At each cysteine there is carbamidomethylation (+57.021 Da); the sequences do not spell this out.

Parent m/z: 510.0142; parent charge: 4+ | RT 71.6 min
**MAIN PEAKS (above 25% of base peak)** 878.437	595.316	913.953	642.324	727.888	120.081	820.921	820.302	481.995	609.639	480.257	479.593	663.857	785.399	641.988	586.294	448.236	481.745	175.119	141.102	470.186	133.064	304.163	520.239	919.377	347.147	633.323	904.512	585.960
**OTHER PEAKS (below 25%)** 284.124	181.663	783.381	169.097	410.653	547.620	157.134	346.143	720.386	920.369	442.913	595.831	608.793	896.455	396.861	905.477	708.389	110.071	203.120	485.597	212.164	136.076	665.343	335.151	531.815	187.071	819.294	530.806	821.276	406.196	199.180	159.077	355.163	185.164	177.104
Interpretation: IPADADQHERPVIFLCR [almost certain]
Formula: C89H141N27O26S; Cleavages seen: 13 of 16; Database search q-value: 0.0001; Protein: Conserved protein (Rv0390, P95198); Organism: Mycobacterium tuberculosis; Precursor neutral mass: 2036.028 Da; Order taken from the database: H8-E9, P11-V12, I13-F14
Fragment annotation:
- 110.071: imm H
- 120.081: imm F
- 141.102: PA-CO internal
- 159.077: AD-CO internal
- 169.097: PA internal
- 175.119: y1
- 187.071: AD internal
- 284.124: PAD internal
- 335.151: y2
- 355.163: PADA internal
- 442.913: y10^3
- 448.236: y3
- 470.186: PADAD internal
- 481.745: y16^4
- 481.995: y16^4 iso1
- 485.597: y11^3
- 530.806: y8^2
- 547.620: y13^3
- 585.960: y14^3
- 586.294: y14^3 iso1
- 609.639: y15^3
- 641.988: y16^3
- 642.324: y16^3 iso1
- 663.857: y10^2
- 665.343: b12^2
- 708.389: y5
- 727.888: y11^2
- 785.399: y12^2
- 820.921: y13^2
- 878.437: y14^2
- 904.512: y7
- 913.953: y15^2

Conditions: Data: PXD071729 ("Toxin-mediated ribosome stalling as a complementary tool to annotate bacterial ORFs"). This one is from Mycobacterium tuberculosis H37Rv. Digested with trypsin. Source instrument: Orbitrap Eclipse.